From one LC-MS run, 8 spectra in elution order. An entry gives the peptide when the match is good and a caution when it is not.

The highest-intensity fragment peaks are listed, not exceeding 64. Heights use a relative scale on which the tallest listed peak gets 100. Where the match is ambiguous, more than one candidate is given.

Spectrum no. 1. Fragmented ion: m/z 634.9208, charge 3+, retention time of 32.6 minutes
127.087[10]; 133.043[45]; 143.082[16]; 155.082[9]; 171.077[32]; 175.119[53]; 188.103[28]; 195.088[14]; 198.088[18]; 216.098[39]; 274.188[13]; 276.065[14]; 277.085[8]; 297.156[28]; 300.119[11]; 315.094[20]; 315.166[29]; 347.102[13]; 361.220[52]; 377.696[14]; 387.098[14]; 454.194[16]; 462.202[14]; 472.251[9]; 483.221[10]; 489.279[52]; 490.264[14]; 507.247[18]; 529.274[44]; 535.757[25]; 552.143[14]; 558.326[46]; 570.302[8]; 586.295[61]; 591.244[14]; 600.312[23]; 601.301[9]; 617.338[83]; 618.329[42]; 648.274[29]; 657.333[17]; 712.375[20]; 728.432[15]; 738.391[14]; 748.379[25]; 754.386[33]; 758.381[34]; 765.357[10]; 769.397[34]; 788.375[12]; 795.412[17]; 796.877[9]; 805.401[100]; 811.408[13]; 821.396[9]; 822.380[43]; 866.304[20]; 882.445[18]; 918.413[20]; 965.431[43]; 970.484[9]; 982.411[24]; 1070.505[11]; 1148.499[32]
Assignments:
| m/z | ion |
|---|---|
| 133.043 | C(cam) immonium |
| 175.119 | y1 |
| 188.103 | a2 |
| 198.088 | b2-H2O |
| 216.098 | b2 |
| 274.188 | y2 |
| 297.156 | b3-H2O |
| 315.166 | b3 |
| 347.102 | int(C(cam)DA) |
| 361.220 | y3 |
| 472.251 | y4-NH3 |
| 489.279 | y4 |
| 600.312 | y5-H2O |
| 601.301 | y5-NH3 |
| 758.381 | y7-CH4SO |
| 765.357 | y6 |
| 822.380 | y7 |
| 918.413 | y8-CH4SO |
| 982.411 | y8 |
Top hit: NTVMEC(cam)DAC(cam)GM(ox)Q(deam)QSVR (0.65) / NTVMEC(cam)DAC(cam)GM(ox)QQ(deam)SVR (0.30)
Precursor neutral mass: 1901.741 Da

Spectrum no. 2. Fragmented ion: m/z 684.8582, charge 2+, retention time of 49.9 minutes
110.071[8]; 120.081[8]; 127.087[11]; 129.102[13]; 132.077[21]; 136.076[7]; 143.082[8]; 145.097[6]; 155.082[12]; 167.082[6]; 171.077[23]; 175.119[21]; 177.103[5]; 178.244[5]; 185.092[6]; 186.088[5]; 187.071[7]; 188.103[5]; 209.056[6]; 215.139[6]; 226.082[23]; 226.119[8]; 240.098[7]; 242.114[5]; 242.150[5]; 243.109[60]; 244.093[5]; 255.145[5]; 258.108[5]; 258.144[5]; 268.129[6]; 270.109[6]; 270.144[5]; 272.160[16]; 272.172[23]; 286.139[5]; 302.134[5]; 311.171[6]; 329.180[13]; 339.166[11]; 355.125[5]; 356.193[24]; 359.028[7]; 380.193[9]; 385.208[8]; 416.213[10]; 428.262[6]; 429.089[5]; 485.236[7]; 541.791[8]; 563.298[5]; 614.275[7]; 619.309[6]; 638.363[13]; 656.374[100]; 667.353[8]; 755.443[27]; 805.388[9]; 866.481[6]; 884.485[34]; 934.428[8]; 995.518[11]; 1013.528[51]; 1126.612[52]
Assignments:
| m/z | ion |
|---|---|
| 175.119 | y1 |
| 226.082 | b2-NH3 |
| 242.150 | int(QL) |
| 243.109 | b2 |
| 255.145 | y2-NH3 |
| 272.160 | int(SAL) |
| 272.172 | y2 |
| 339.166 | b3-NH3 |
| 356.193 | b3 |
| 385.208 | int(P(ox)SAL) |
| 485.236 | b4 |
| 614.275 | b5 |
| 638.363 | y6-H2O |
| 656.374 | y6 |
| 755.443 | y7 |
| 866.481 | y8-H2O |
| 884.485 | y8 |
| 995.518 | y9-H2O |
| 1013.528 | y9 |
| 1126.612 | y10 |
Top hit: NQLEEVP(ox)SALPR (0.70)
Precursor neutral mass: 1367.702 Da

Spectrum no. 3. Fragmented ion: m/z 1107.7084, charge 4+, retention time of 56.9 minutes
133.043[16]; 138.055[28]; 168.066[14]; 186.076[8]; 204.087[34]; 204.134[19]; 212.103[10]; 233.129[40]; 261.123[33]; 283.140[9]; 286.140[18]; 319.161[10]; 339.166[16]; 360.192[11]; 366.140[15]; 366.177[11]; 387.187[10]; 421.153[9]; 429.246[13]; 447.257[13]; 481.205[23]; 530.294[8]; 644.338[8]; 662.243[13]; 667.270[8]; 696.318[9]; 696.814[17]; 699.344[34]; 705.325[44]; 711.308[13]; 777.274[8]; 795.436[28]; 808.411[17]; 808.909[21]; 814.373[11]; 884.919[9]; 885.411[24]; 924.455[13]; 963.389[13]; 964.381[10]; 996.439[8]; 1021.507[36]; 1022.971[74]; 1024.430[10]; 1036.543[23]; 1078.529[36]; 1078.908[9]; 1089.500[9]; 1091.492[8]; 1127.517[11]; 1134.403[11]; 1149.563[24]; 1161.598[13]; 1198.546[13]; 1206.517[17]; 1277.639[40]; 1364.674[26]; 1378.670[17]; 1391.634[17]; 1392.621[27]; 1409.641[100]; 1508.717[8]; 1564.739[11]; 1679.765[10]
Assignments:
| m/z | ion |
|---|---|
| 133.043 | C(cam) immonium |
| 204.134 | y2 |
| 283.140 | int(PNA) |
| 286.140 | b3 |
| 319.161 | y3 |
| 360.192 | int(PYV) |
| 387.187 | b4 |
| 421.153 | int(C(cam)PY) |
| 429.246 | y4-H2O |
| 447.257 | y4 |
| 662.243 | b6 |
| 696.318 | y13-H2O++ |
| 696.814 | y13-NH3++ |
| 699.344 | y6 |
| 705.325 | y13++ |
| 777.274 | b7 |
| 814.373 | y7 |
| 884.919 | y16++ |
| 885.411 | y8 |
| 996.439 | y9-NH3 |
| 1078.908 | b19++ |
| 1127.517 | y10 |
| 1134.403 | b10 |
| 1198.546 | y11 |
| 1391.634 | y13-H2O |
| 1392.621 | y13-NH3 |
| 1409.641 | y13 |
| 1508.717 | y14 |
Top hit: IGDTC(cam)DN(deam)NQDIDEDGHQNNLDNC(cam)PYVPNANQADHDKDGK selected as M+1 (0.90)
Precursor neutral mass: 4426.804 Da (M+1 peak)

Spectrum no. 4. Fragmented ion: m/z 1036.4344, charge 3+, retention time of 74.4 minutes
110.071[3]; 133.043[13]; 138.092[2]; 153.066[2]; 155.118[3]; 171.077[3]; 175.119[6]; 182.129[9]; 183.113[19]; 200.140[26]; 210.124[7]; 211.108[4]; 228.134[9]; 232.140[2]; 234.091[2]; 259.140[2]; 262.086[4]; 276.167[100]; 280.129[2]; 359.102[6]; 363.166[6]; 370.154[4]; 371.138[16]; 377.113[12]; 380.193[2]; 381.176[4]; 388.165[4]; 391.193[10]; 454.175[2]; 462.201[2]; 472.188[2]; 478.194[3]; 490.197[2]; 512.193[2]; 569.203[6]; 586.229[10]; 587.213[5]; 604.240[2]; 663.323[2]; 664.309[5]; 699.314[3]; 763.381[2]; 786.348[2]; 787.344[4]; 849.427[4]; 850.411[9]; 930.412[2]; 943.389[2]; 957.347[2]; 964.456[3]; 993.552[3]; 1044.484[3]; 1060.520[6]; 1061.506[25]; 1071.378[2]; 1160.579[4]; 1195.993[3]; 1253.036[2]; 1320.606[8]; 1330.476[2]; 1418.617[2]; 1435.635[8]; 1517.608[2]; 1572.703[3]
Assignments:
| m/z | ion |
|---|---|
| 110.071 | H immonium |
| 133.043 | C(cam) immonium |
| 175.119 | y1 |
| 200.140 | a2 |
| 210.124 | b2-H2O |
| 211.108 | b2-NH3 |
| 228.134 | b2 |
| 234.091 | int(C(cam)T-CO) |
| 259.140 | y2-NH3 |
| 262.086 | int(C(cam)T) |
| 276.167 | y2 |
| 359.102 | int(C(cam)TD-H2O) |
| 370.154 | b3-H2O |
| 371.138 | b3-NH3 |
| 377.113 | int(C(cam)TD) |
| 388.165 | b3 |
| 391.193 | y3 |
| 472.188 | b4-NH3 |
| 490.197 | int(C(cam)TDI) |
| 512.193 | int(HN(deam)C(cam)V) |
| 586.229 | b5-H2O |
| 587.213 | b5-NH3 |
| 604.240 | b5 |
| 664.309 | y5 |
| 699.314 | b6-H2O |
| 763.381 | y6 |
| 850.411 | y7 |
| 943.389 | b8-NH3 |
| 964.456 | y8 |
| 1044.484 | y9-NH3 |
| 1061.506 | y9 |
| 1160.579 | y10 |
| 1195.993 | y20++ |
| 1320.606 | y11 |
| 1418.617 | y12-NH3 |
| 1435.635 | y12 |
| 1517.608 | b13-H2O |
| 1572.703 | y13 |
Top hit: QVC(cam)TDINEC(cam)ETGQHN(deam)C(cam)VPNSVC(cam)IN(deam)TR (0.98)
Precursor mass error: -1.1 ppm | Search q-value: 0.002 | Precursor neutral mass: 3106.281 Da

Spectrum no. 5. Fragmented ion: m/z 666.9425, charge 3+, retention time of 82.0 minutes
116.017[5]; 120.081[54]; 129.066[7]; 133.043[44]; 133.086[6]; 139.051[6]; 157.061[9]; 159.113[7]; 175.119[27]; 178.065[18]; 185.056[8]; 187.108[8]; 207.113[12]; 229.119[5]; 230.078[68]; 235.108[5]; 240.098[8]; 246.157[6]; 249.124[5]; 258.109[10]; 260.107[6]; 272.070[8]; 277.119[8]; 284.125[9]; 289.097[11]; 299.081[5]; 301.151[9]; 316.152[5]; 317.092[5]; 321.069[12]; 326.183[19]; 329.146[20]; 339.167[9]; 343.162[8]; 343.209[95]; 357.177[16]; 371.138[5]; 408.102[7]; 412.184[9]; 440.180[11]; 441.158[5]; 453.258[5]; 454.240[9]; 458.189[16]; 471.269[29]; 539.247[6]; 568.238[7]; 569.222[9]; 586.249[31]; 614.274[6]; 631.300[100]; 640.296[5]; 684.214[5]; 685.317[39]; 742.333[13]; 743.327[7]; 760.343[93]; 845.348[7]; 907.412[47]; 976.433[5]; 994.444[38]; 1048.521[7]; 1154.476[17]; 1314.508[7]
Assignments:
| m/z | ion |
|---|---|
| 120.081 | F immonium |
| 133.043 | C(cam) immonium |
| 175.119 | y1 |
| 207.113 | int(SF-CO) |
| 229.119 | int(VE) |
| 230.078 | b2 |
| 235.108 | int(SF) |
| 240.098 | int(EQ-H2O) |
| 246.157 | y2 |
| 249.124 | int(FE-CO) |
| 258.109 | int(EQ) |
| 260.107 | int(VC(cam)) |
| 277.119 | int(FE) |
| 289.097 | int(C(cam)Q) |
| 301.151 | a3 |
| 316.152 | y5++ |
| 321.069 | int(C(cam)C(cam)) |
| 326.183 | y3-NH3 |
| 329.146 | b3 |
| 339.167 | int(VEQ-H2O) |
| 343.162 | int(NVE) |
| 343.209 | y3 |
| 357.177 | int(VEQ) |
| 408.102 | int(C(cam)C(cam)S) |
| 440.180 | b4-H2O |
| 441.158 | b4-NH3 |
| 453.258 | y4-H2O |
| 454.240 | y4-NH3 |
| 458.189 | b4 |
| 471.269 | y4 |
| 568.238 | b5-H2O |
| 569.222 | b5-NH3 |
| 586.249 | b5 |
| 614.274 | y5-NH3 |
| 631.300 | y5 |
| 685.317 | b6 |
| 742.333 | y6-H2O |
| 760.343 | y6 |
| 845.348 | b7 |
| 907.412 | y7 |
| 976.433 | y8-H2O |
| 994.444 | y8 |
| 1154.476 | y9 |
| 1314.508 | y10 |
Top hit: N(deam)NVEQVC(cam)C(cam)SFEC(cam)QPAR (0.60) / NN(deam)VEQVC(cam)C(cam)SFEC(cam)QPAR (0.40)
Precursor neutral mass: 1997.806 Da

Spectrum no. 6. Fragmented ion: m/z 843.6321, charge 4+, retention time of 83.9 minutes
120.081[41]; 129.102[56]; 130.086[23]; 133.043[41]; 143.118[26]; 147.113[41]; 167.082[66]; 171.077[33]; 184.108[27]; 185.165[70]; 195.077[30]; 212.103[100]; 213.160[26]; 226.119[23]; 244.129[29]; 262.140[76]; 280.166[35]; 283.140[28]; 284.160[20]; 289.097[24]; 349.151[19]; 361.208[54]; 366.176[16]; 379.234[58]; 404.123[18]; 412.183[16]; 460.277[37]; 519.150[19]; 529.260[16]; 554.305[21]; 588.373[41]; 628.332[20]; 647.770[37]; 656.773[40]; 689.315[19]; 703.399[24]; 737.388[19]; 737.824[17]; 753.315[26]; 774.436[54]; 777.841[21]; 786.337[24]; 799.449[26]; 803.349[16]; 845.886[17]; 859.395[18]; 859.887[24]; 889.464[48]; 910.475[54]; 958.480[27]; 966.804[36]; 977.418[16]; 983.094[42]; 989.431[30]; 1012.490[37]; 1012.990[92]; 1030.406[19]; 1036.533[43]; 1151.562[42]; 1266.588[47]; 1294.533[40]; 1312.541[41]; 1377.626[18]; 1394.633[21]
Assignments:
| m/z | ion |
|---|---|
| 120.081 | F immonium |
| 129.102 | y1-H2O |
| 130.086 | y1-NH3 |
| 133.043 | C(cam) immonium |
| 147.113 | y1 |
| 185.165 | a2 |
| 213.160 | b2 |
| 244.129 | y2-H2O |
| 262.140 | y2 |
| 283.140 | int(PGQ) |
| 349.151 | int(PN(-nh3)PG) |
| 361.208 | y3 |
| 404.123 | int(C(cam)QD) |
| 412.183 | int(PGQE) |
| 460.277 | y4 |
| 519.150 | int(C(cam)QDD) |
| 588.373 | y5 |
| 689.315 | y12-NH3++ |
| 703.399 | y6 |
| 774.436 | y7 |
| 777.841 | y13++ |
| 859.887 | b17++ |
| 889.464 | y8 |
| 989.431 | b19++ |
| 1036.533 | y9 |
| 1151.562 | y10 |
| 1266.588 | y11 |
| 1377.626 | y12-NH3 |
| 1394.633 | y12 |
Top hit: LVPN(-nh3)PGQEDADRDGVGDVC(cam)QDDFDADKVVDK (0.45) / LVPNPGQ(-nh3)EDADRDGVGDVC(cam)QDDFDADKVVDK (0.20)
Precursor neutral mass: 3370.499 Da

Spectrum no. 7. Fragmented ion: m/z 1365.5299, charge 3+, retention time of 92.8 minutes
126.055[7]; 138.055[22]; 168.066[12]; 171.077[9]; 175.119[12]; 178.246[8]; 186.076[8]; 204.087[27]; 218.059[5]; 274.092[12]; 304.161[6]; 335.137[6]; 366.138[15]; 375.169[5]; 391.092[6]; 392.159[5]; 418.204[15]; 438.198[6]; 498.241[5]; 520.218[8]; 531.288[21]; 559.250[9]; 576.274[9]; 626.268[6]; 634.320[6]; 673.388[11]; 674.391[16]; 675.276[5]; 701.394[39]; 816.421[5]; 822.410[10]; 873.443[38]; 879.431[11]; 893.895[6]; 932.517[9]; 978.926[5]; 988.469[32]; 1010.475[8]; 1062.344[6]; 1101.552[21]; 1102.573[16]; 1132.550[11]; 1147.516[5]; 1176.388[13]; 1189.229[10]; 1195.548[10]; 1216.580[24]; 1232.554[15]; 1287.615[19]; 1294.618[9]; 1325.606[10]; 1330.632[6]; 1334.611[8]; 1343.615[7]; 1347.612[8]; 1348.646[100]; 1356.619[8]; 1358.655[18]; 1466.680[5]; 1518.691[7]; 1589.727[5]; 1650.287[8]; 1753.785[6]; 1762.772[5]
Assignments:
| m/z | ion |
|---|---|
| 175.119 | y1 |
| 304.161 | y2 |
| 375.169 | int(PYN) |
| 391.092 | b3 |
| 418.204 | y3 |
| 531.288 | y4 |
| 626.268 | int(PYNHN) |
| 701.394 | y6 |
| 816.421 | y7 |
| 873.443 | y8 |
| 988.469 | y9 |
| 1062.344 | b8 |
| 1101.552 | y10 |
| 1176.388 | b9 |
| 1216.580 | y11 |
| 1287.615 | y12 |
| 1358.655 | y13 |
| 1518.691 | y14 |
| 1589.727 | y15 |
Top hit: C(cam)DN(deam)C(cam)PYNHNPDQADTDNNGEGDAC(cam)AADIDGDGILNER selected as M+1 (0.85)
Precursor neutral mass: 4093.568 Da (M+1 peak)

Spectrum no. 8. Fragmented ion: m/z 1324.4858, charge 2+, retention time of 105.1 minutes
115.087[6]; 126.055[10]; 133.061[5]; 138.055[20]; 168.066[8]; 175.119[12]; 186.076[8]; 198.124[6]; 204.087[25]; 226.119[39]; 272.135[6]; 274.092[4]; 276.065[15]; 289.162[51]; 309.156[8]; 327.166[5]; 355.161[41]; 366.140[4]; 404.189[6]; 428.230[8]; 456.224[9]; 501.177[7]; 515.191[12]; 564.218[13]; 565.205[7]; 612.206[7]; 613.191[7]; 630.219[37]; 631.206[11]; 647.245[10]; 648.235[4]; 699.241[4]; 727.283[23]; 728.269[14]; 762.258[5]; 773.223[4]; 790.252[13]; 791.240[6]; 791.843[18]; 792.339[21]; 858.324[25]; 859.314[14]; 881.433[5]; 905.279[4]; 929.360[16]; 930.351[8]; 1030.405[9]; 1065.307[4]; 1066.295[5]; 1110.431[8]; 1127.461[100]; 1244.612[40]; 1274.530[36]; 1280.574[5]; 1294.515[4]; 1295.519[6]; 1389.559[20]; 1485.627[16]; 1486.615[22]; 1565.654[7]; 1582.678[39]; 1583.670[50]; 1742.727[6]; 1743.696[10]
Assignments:
| m/z | ion |
|---|---|
| 175.119 | y1 |
| 198.124 | int(PQ-CO) |
| 226.119 | int(PQ) |
| 272.135 | y2-NH3 |
| 276.065 | b2 |
| 289.162 | y2 |
| 355.161 | int(PQE) |
| 404.189 | y3 |
| 501.177 | b4 |
| 515.191 | int(C(cam)PQE) |
| 564.218 | y4 |
| 612.206 | b5-H2O |
| 613.191 | b5-NH3 |
| 630.219 | b5 |
| 727.283 | y5 |
| 762.258 | a6 |
| 773.223 | b6-NH3 |
| 790.252 | b6 |
| 792.339 | y13++ |
| 858.324 | y6 |
| 905.279 | b7 |
| 929.360 | y7 |
| 1030.405 | y8 |
| 1065.307 | b8 |
| 1110.431 | y9-NH3 |
| 1127.461 | y9 |
| 1274.530 | y10 |
| 1389.559 | y11 |
| 1486.615 | y12 |
| 1565.654 | y13-H2O |
| 1583.670 | y13 |
| 1743.696 | y14 |
Top hit: DC(cam)PQEC(cam)DC(cam)PPN(deam)FPTAMYC(cam)DNR (0.98)
Precursor mass error: +1.1 ppm | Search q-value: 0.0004 | Precursor neutral mass: 2646.957 Da

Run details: The analysed material came from Homo sapiens. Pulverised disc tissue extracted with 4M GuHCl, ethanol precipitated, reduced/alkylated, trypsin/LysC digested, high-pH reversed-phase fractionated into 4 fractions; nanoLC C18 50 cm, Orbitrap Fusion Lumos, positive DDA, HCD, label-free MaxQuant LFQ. Conditions of this sample: material: intervertebral disc; extract: 4M guanidine hydrochloride extract, tryptic peptides; fraction: high pH reversed-phase fraction 2. Digestion enzyme: trypsin. The spectra come from Orbitrap Fusion Lumos, and fragmentation was by HCD.